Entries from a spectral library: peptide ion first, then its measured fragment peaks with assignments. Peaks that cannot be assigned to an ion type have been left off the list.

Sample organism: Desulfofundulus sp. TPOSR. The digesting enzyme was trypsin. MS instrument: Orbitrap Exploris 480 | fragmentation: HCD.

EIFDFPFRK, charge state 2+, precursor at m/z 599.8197
1. (215.140 999) <a2>
2. (956.502 912) <y7>
3. (547.336 763) <y4>
4. (694.408 716) <y5>
5. (120.081 658) <imm. F>
6. (809.432 383) <y6>
7. (478.755 310) <y7++>
8. (263.103 266) <internal FD>
9. (243.135 262) <b2>
10. (590.814 231) <p-H2O++>
11. (347.707 212) <y5++>
12. (129.103 167) <y1-H2O>
13. (487.225 103) <b4-H2O>
14. (372.196 96) <b3-H2O>
15. (102.056 94) <a1>
16. (225.126 89) <b2-H2O>
17. (147.114 64) <y1>
18. (535.300 62) <y8++>
19. (450.290 61) <y3>
20. (235.110 51) <internal FD-CO>
21. (938.508 49) <y7-H2O>
22. (376.190 49) <internal IFD>
23. (792.423 47) <y6-NH3>
24. (405.226 37) <y6++>
Assignment confidence: 0.99

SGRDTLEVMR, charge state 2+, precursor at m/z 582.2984
1. (175.120 999) <y1>
2. (759.367 590) <b7>
3. (863.431 477) <y7>
4. (858.443 440) <b8>
5. (989.474 390) <b9>
6. (573.789 380) <p-NH3++>
7. (573.295 349) <p-H2O++>
8. (102.055 340) <imm. E>
9. (405.229 285) <y3>
10. (961.481 214) <a9>
11. (289.134 213) <y2-NH3>
12. (145.061 170) <b2>
13. (416.191 164) <b4>
14. (647.360 155) <y5>
15. (301.162 152) <b3>
16. (501.762 141) <y8-NH3++>
17. (158.092 123) <y1-NH3>
18. (112.088 112) <imm. R-NH3>
19. (104.053 103) <imm. M>
20. (306.159 94) <y2>
21. (630.318 91) <b6>
Assignment confidence: 0.99